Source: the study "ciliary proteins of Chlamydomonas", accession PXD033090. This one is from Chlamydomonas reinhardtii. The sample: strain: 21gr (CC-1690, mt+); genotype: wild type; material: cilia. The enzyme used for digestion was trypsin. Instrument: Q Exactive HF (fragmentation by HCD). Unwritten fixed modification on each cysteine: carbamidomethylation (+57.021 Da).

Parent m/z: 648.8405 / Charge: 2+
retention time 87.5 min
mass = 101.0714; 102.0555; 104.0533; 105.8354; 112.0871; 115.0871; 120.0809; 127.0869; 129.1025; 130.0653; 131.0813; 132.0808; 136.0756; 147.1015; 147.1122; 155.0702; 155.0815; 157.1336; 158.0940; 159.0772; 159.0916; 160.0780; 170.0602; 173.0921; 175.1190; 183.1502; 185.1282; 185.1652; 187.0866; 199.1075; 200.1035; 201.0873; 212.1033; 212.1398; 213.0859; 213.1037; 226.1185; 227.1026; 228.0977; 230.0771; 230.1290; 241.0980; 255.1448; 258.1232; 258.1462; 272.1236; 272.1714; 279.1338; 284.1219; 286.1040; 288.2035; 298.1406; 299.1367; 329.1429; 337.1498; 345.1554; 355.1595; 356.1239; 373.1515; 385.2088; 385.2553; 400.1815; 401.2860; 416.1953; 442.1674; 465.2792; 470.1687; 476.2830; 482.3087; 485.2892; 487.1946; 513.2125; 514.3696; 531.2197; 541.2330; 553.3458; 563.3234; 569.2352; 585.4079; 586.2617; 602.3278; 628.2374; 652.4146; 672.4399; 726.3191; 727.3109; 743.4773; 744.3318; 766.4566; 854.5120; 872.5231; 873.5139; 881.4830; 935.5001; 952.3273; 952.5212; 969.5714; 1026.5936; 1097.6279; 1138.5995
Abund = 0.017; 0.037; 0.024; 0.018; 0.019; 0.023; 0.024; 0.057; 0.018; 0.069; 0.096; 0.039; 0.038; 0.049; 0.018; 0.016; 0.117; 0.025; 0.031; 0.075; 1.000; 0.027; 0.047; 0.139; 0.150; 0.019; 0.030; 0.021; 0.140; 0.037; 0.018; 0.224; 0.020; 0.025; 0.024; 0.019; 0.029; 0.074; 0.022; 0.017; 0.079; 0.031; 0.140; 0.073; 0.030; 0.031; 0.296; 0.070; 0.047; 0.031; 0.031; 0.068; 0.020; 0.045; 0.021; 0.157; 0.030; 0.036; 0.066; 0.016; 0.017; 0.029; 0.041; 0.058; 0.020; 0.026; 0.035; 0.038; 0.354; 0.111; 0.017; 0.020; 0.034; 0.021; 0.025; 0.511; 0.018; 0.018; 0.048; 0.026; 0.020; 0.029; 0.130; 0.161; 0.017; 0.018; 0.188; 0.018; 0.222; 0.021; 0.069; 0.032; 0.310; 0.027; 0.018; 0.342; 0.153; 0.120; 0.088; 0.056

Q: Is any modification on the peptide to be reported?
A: Modifications to report: none.

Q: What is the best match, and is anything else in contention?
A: SAWADNVAPIPR
Probability correct: 99%
Other possibilities: none

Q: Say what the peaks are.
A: [(112.0871, "imm(R-NH3)"), (131.0813, "a2+"), (158.0940, "y1-NH3+"), (159.0772, "b2+"), (159.0916, "imm(W)"), (175.1190, "y1+"), (230.0771, "int. DN"), (230.1290, "int. AW-CO"), (255.1448, "y2-NH3+"), (258.1232, "int. AW"), (272.1714, "y2+"), (329.1429, "int. DNV"), (345.1554, "b3+"), (373.1515, "int. WAD"), (385.2553, "y3+"), (400.1815, "int. ADNV"), (416.1953, "b4+"), (465.2792, "y4-NH3+"), (482.3087, "y4+"), (487.1946, "int. WADN"), (513.2125, "b5-H2O+"), (531.2197, "b5+"), (553.3458, "y5+"), (628.2374, "b6-NH3+"), (652.4146, "y6+"), (726.3191, "b7-H2O+"), (727.3109, "b7-NH3+"), (744.3318, "b7+"), (766.4566, "y7+"), (881.4830, "y8+"), (935.5001, "y9-NH3+"), (952.5212, "y9+"), (1138.5995, "y10+")]